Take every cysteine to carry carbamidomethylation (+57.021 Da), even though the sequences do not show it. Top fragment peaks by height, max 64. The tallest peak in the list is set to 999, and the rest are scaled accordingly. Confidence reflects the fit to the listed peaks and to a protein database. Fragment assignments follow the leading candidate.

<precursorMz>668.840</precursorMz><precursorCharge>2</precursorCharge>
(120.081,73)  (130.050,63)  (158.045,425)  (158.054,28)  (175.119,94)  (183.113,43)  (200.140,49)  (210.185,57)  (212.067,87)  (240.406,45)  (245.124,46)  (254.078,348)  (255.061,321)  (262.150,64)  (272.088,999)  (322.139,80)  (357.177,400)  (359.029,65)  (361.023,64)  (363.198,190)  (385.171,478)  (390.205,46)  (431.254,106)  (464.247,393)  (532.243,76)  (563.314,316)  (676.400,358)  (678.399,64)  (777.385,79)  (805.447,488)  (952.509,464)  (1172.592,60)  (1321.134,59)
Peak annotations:
  175.119 y1 +R
  262.150 y2 +S
  363.198 y3 +T
  464.247 y4 +T
  563.314 y5 +V
  676.400 y6 +I
  805.447 y7 +E
  952.509 y8 +F
  158.045 b1 +(ac)-D
  272.088 b2 +N
  385.171 b3 +L
  532.243 b4 +F
  245.124 y2-NH3
  254.078 b2-H2O
  255.061 b2-NH3
  130.050 a1
  357.177 a3
  390.205 int LFE
  120.081 F immonium
Putative IDs: {"(ac)-DNLFEIVTTSR": "near certain"}
Modifications: acetylation on the N-terminus; Molecular formula: C58H93N15O21; Theoretical neutral mass: 1335.6670 Da; Bonds covered: 10 of 10

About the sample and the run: Organism: Homo sapiens. Digestion: trypsin. Fragmentation mode: HCD.